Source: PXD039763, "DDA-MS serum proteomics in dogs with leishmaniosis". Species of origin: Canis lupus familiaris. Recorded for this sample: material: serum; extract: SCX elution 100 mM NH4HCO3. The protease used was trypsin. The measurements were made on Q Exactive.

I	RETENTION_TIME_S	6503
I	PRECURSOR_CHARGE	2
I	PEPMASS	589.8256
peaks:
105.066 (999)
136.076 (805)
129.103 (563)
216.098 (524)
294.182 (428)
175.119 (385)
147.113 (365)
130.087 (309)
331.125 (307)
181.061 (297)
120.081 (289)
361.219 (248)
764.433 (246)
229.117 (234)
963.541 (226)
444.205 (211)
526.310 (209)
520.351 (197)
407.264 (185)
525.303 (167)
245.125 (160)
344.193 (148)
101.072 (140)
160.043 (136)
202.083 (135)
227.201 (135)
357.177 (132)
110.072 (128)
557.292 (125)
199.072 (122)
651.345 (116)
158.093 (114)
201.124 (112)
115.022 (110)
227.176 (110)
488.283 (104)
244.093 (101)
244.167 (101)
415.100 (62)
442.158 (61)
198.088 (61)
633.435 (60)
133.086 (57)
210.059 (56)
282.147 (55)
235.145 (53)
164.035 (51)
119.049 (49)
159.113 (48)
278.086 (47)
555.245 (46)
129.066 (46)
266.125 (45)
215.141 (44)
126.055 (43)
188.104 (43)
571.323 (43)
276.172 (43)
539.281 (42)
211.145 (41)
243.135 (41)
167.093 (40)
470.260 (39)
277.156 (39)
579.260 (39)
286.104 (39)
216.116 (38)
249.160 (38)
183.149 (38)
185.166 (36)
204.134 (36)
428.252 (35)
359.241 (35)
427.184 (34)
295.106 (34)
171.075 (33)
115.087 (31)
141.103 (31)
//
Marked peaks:
  147.113 y1 +K
  294.182 y2 +F
  407.264 y3 +L
  520.351 y4 +L
  633.435 y5 +I
  216.098 b2 +SQ
  129.103 y1-H2O
  130.087 y1-NH3
  276.172 y2-H2O
  277.156 y2-NH3
  198.088 b2-H2O
  199.072 b2-NH3
  286.104 b3-NH3
  188.104 a2
  331.125 internal SNE
  357.177 internal NEI
  470.260 internal NEIL
  101.072 immonium Q
  120.081 immonium F
Shortlist: {"SQSNEILLFK": "99%"}
Mods: none; Formula: C53H87N13O17; Calculated monoisotopic mass: 1177.6343 Da; Error: +2.0 ppm; Intensity explained: 35%; Bonds covered: 6 of 9; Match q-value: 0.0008; Order not shown by the fragments: S1-Q2, S3-E5